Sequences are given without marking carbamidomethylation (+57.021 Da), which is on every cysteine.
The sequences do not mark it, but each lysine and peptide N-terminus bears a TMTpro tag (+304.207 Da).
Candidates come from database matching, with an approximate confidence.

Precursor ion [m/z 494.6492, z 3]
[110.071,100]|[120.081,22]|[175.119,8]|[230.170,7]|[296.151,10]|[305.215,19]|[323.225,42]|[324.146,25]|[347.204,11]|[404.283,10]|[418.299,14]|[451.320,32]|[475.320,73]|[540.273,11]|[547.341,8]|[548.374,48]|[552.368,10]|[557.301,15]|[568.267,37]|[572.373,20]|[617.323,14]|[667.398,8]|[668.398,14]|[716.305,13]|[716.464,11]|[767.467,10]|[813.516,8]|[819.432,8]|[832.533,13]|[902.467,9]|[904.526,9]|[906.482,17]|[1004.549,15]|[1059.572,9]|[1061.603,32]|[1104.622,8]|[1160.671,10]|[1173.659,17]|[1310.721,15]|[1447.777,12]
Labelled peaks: b2 475.320 | y2 548.374 | y1 451.320 | b3 572.373 | intact tag 305.215 | y4 716.464 | b1 404.283 | y5 813.516
Sequences that fit:
- VAPPPPAPK, probability 0.99
Molecular formula: C58[13C]14H118N12[15N]4O16
Explained intensity: 29%
Bonds covered: 7 of 8
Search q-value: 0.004
Protein match: Arf-GAP with GTPase, ANK repeat and PH domain-containing protein 2 (Agap2, Q8CGU4)
Residues: 180-188
Neutral mass: 1480.926 Da
Order not fixed by the main ion series: P6-A7

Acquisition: This sample is of Rattus norvegicus origin. Conditions of this sample: material: hippocampus; time: young adult (8 weeks old at start); tmt mix: ethanol gavage and water gavage rats; fraction: 11. Proteins were cut into peptides with trypsin. Data were collected on Q Exactive HF.